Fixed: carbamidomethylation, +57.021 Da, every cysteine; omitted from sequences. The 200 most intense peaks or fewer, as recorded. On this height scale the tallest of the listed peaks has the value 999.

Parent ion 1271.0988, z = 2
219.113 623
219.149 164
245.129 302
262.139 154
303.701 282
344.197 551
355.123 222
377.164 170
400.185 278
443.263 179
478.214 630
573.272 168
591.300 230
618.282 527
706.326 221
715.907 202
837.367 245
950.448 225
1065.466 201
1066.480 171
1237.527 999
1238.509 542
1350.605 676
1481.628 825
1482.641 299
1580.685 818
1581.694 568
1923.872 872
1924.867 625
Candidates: {"AFVGNEPFVVMLGDDLMDITDDK": 0.99}
Chemical formula: C112H173N25O38S2
From protein: UTP--glucose-1-phosphate uridylyltransferase (gluA, O66123)
Order not fixed by the main ion series: A1-F2, V3-E6, P7-V9, G13-D14, D22-K23
Ions assigned:
m/z 219.113: b2
m/z 245.129: internal PF
m/z 262.139: y2
m/z 344.197: internal PFV
m/z 377.164: y3
m/z 443.263: internal PFVV
m/z 478.214: y4
m/z 591.300: y5
m/z 618.282: b6
m/z 706.326: y6
m/z 837.367: y7
m/z 950.448: y8
m/z 1065.466: y9
m/z 1237.527: y11
m/z 1350.605: y12
m/z 1481.628: y13
m/z 1482.641: y13 M+1
m/z 1580.685: y14
m/z 1581.694: y14 M+1
m/z 1923.872: y17
m/z 1924.867: y17 M+1

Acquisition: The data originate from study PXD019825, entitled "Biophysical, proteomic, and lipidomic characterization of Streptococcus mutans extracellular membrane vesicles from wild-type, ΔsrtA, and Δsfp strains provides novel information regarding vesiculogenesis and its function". The sample derives from Streptococcus mutans serotype C. Conditions of this sample: material: cytoplasmic membrane; medium: Terleckyj defined medium; genotype: srtA deletion. Proteins were cut into peptides with trypsin. Spectrometer: Q Exactive HF.